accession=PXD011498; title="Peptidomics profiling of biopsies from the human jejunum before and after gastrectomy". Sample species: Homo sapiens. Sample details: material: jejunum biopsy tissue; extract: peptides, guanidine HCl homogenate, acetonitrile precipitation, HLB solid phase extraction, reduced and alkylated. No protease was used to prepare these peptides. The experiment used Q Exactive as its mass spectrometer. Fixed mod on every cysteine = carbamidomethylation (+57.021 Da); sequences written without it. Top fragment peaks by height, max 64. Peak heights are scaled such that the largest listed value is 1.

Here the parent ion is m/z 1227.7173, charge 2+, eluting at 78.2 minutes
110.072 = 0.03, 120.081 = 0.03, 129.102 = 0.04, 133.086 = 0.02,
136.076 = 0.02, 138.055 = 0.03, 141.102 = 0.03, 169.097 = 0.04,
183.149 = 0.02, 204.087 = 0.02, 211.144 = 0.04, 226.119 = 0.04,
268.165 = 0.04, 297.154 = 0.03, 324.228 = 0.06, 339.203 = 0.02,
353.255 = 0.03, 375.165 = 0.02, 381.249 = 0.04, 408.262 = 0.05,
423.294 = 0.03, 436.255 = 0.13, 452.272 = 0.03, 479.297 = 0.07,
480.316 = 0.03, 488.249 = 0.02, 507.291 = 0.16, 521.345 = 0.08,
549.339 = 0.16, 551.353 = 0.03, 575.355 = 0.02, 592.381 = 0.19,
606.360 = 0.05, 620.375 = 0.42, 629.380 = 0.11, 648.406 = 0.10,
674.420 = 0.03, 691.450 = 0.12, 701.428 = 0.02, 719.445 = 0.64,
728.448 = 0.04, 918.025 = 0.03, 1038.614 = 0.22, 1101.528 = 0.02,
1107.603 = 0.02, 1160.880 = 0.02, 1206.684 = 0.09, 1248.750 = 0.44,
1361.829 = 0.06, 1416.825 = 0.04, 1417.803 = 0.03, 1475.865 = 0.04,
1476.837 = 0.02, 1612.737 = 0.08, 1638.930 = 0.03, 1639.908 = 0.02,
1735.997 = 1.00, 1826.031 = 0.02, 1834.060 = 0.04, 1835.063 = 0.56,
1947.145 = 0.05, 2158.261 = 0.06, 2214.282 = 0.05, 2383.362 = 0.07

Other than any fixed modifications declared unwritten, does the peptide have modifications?
No reportable modification.

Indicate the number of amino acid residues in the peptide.
Number of residues: 24.

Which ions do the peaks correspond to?
629.38 is y5; 728.45 is y6; 1038.61 is y10; 1248.75 is y12; 1361.83 is y13; 1475.87 is y14; 1638.93 is y15; 1736.00 is y16; 1835.06 is y17; 918.03 is y17++; 2158.26 is y20; 2383.36 is y23; 169.10 is b2; 297.15 is b4; 507.29 is b6; 620.38 is b7; 719.45 is b8; 1206.68 is b12; 1416.83 is b14; 1826.03 is b19; 701.43 is b8-H2O; 141.10 is a2; 479.30 is a6; 592.38 is a7; 691.45 is a8; 183.15 is int(PL-CO); 211.14 is int(PL); 226.12 is int(PAG); 268.17 is int(GPL); 324.23 is int(PLI); 339.20 is int(AGPL); 375.17 is int(PYN); 381.25 is int(GPLI); 423.29 is int(PLIV); 436.26 is int(PAGPL); 488.25 is int(PYNL); 549.34 is int(PAGPLI); 136.08 is Y immonium

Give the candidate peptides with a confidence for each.
1. APAGPLIVPYNLPLPGGVVPRMLI - high

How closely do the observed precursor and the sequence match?
The computed m/z is 1227.7189; the error is therefore -1.3 ppm.